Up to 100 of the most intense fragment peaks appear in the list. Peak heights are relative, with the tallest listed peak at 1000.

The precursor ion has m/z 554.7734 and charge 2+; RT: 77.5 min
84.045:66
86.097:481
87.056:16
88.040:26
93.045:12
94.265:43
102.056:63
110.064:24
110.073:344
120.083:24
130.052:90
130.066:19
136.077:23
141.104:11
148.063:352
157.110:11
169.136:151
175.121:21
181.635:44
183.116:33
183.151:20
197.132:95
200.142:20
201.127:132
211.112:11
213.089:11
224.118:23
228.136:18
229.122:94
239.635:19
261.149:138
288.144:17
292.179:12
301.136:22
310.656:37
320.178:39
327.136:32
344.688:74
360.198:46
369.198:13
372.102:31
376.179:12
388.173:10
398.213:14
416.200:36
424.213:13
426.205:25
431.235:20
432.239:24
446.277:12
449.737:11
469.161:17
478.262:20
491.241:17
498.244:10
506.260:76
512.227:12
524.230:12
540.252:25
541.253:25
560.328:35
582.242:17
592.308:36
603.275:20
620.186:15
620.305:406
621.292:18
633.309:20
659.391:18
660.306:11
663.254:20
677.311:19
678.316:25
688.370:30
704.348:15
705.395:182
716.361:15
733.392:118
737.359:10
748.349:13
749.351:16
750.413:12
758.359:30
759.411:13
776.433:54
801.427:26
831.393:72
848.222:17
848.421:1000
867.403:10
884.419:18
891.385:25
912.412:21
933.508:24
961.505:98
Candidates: {"RYWNIDLE": "firm"}
Mods: none; Calculated monoisotopic mass: 1107.5349 Da; Precursor error: -2.4 ppm; Bonds covered: 6 of 7; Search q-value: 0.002; Neutral mass: 1107.532 Da; Peptide ends: one end was not made by the enzyme
Peak assignments: [(84.05, "imm. E-H2O"), (86.10, "imm. L/I"), (87.06, "imm. N"), (88.04, "imm. D"), (102.06, "imm. E"), (130.05, "y1-H2O"), (136.08, "imm. Y"), (148.06, "y1"), (200.14, "NI-CO internal"), (201.13, "ID-CO internal"), (228.14, "NI internal"), (229.12, "ID internal"), (261.15, "y2"), (292.18, "a2"), (301.14, "WN internal"), (310.66, "b4++"), (320.18, "b2"), (376.18, "y3"), (416.20, "b6-NH3++"), (478.26, "a3"), (506.26, "b3"), (592.31, "a4"), (603.28, "b4-NH3"), (620.31, "b4"), (705.40, "a5"), (716.36, "b5-NH3"), (733.39, "b5"), (831.39, "b6-NH3"), (848.42, "b6"), (933.51, "a7"), (961.51, "b7")]

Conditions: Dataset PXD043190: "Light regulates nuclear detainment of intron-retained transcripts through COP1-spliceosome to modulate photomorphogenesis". Taxonomy: Arabidopsis thaliana. Proteins were proteolysed with trypsin. These are HCD spectra acquired on Orbitrap Fusion.